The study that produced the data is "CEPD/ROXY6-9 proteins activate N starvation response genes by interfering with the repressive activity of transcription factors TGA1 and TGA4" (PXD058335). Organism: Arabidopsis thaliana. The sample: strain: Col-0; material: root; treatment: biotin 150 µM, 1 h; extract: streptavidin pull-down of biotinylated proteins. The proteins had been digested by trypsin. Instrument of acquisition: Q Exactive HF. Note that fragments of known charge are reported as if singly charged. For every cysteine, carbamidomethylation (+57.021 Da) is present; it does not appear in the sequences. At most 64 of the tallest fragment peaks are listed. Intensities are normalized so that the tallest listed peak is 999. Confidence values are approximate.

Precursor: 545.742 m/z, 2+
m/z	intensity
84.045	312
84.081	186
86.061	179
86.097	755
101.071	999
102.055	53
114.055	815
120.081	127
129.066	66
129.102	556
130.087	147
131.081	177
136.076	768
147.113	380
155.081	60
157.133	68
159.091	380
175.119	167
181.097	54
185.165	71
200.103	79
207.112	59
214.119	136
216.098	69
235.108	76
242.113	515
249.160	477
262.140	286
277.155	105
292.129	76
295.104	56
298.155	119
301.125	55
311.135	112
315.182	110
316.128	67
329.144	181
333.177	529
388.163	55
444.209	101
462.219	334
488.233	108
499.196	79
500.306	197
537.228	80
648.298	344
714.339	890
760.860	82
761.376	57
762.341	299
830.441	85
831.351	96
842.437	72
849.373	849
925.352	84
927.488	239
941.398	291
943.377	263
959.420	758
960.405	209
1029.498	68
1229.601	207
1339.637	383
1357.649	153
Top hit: [+42.0106]-AQSNWEADK
Estimated probability: 99%
Cleavages seen: 8 of 8
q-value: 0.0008
Order not shown by the fragments: none
Fragment annotation:
84.045	312	immonium E-H2O
84.081	186	immonium K-NH3
86.061	179	a1
86.097	755	?
101.071	999	immonium Q
102.055	53	immonium E
114.055	815	b1
120.081	127	?
129.066	66	?
129.102	556	y1-H2O
130.087	147	y1-NH3
131.081	177	?
136.076	768	?
147.113	380	y1
155.081	60	?
157.133	68	?
159.091	380	immonium W
175.119	167	?
181.097	54	?
185.165	71	?
200.103	79	?
207.112	59	?
214.119	136	a2
216.098	69	internal QS
235.108	76	?
242.113	515	b2
249.160	477	?
262.140	286	y2
277.155	105	?
292.129	76	?
295.104	56	?
298.155	119	?
301.125	55	?
311.135	112	b3-H2O
315.182	110	?
316.128	67	internal WE
329.144	181	b3
333.177	529	y3
388.163	55	internal SNW
444.209	101	y4-H2O
462.219	334	y4
488.233	108	?
499.196	79	?
500.306	197	?
537.228	80	precursor-NH3^2+
648.298	344	y5
714.339	890	?
760.860	82	?
761.376	57	?
762.341	299	y6
830.441	85	?
831.351	96	?
842.437	72	?
849.373	849	y7
925.352	84	?
927.488	239	?
941.398	291	?
943.377	263	?
959.420	758	y8-H2O
960.405	209	y8-NH3
1029.498	68	?
1229.601	207	?
1339.637	383	?
1357.649	153	?